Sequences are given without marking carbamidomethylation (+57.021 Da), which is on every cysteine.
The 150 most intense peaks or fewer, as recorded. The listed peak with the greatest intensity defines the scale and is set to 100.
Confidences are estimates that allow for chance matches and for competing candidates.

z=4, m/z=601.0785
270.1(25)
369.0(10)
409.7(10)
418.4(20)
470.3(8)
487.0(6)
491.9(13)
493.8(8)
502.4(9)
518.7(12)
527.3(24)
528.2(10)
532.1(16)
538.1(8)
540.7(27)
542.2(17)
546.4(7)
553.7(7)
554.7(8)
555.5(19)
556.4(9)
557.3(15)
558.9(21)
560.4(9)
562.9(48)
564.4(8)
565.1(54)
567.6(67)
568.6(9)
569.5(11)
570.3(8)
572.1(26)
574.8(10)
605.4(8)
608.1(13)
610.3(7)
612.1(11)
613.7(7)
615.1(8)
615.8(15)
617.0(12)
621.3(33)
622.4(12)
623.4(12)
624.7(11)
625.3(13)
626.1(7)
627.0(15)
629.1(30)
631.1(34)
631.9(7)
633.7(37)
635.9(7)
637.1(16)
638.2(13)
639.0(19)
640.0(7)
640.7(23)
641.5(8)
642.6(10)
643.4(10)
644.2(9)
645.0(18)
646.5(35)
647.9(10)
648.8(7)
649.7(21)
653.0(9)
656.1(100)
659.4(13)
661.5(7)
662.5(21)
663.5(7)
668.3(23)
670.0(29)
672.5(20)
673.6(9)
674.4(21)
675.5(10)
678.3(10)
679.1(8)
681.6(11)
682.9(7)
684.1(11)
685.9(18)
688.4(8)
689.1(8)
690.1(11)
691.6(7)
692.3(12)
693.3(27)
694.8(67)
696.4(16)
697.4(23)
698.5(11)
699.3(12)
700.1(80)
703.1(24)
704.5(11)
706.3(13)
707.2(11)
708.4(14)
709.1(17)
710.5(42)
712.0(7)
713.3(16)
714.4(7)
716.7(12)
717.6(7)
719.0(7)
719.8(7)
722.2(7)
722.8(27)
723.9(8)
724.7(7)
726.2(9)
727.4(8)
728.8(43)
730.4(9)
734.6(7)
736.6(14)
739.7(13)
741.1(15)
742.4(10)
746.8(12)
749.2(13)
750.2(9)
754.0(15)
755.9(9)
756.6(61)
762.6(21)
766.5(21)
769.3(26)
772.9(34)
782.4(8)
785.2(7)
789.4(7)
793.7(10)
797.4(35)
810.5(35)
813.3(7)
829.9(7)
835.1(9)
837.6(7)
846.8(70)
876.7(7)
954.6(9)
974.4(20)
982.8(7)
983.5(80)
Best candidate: EISRHIVFAVLKQAVSEGMSTV
Probability: 99%
Modified residues: none
Formula: C106H177N29O32S
Error: +0.6 ppm
Explained intensity: 19%
Bonds covered: 6 of 21
Protein match: NAD-dependent malic enzyme (mae2, P40375)
Location: 518-539
Precursor neutral mass: 2400.285 Da
Termini: one end was not made by the enzyme
Residues whose order the peaks leave open: E1-L11, Q13-A14, S16-G18, M19-S20, T21-V22
Fragment matches: 565.1 -> b15 3+, 633.7 -> b11 2+, 656.1 -> b18 3+, 697.4 -> b12 2+, 710.5 -> y14 2+ or y7, 728.8 -> b20 3+, 797.4 -> b14 2+, 846.8 -> b15 2+, 954.6 -> b17 2+ or a8, 983.5 -> b18 2+

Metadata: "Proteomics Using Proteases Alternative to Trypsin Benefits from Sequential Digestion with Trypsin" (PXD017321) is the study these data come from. The sample analysed here came from Schizosaccharomyces pombe OY26. For these measurements the instrument was LTQ Orbitrap Elite and fragmentation was done by CID. MS2 resolution: low (0.5 m/z tolerance).